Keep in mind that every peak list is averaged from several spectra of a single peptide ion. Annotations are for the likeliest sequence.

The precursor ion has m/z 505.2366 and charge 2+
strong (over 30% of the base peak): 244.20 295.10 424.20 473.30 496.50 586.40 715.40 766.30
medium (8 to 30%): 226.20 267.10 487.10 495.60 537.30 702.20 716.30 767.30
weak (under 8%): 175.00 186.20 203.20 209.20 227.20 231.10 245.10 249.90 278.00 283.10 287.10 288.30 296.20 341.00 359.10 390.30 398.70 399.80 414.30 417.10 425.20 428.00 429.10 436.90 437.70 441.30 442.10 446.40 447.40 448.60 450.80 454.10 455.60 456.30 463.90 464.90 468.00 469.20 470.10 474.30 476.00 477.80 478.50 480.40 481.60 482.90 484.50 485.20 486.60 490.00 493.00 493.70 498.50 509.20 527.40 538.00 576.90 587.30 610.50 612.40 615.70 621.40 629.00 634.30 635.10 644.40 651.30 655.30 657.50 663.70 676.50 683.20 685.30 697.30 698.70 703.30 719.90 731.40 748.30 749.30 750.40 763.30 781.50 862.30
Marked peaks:
244.20,y2 +PK
473.30,y4 +ND
586.40,y5 +I
715.40,y6 +E
295.10,b2 +M[+15.9949]F
424.20,b3 +E
537.30,b4 +I
651.30,b5 +N
766.30,b6 +D
226.20,y2-H2O
634.30,b5-NH3
748.30,b6-H2O
749.30,b6-NH3
267.10,a2
496.50,precursor-H2O²⁺
425.20,b3 13C
474.30,y4 13C
587.30,y5 13C
716.30,y6 13C
750.40,b6-NH3 13C
767.30,b6 13C
Rank 1: M[+15.9949]FEINDPK 0.99
PTMs: oxidation on M1
Monoisotopic mass: 1008.4586 Da
Intensity explained: 71%
Bonds covered: 5 of 7
Order taken from the database: M1-F2, P7-K8

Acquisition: organism=Schizosaccharomyces pombe. Frag. method: CID. Low-resolution MS/MS; allow 0.5 m/z on fragment masses.